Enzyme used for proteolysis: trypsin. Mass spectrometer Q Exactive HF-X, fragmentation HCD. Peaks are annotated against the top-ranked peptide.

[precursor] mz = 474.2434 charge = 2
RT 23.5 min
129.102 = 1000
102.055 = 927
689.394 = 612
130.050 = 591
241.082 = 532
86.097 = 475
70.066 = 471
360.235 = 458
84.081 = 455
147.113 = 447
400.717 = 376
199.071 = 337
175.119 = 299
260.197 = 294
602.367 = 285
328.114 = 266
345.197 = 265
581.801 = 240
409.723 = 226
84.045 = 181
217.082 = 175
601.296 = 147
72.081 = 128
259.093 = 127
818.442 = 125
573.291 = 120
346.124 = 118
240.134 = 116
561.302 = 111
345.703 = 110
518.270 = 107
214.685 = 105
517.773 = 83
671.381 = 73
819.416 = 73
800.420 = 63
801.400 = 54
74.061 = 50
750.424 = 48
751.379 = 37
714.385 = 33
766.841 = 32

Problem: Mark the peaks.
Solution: 147.113 (y1); 360.235 (y3); 602.367 (y5); 689.394 (y6); 818.442 (y7); 409.723 (y7 2+); 130.050 (b1); 259.093 (b2); 346.124 (b3); 129.102 (y1-H2O); 671.381 (y6-H2O); 800.420 (y7-H2O); 400.717 (y7-H2O 2+); 241.082 (b2-H2O); 328.114 (b3-H2O); 102.055 (a1); 199.071 (int ES-H2O); 217.082 (int ES); 84.045 (imm. E-H2O); 84.081 (imm. K-NH3); 86.097 (imm. L/I)

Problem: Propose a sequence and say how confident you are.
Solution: [+42.0106]-SESELGRK
Estimated probability: 99%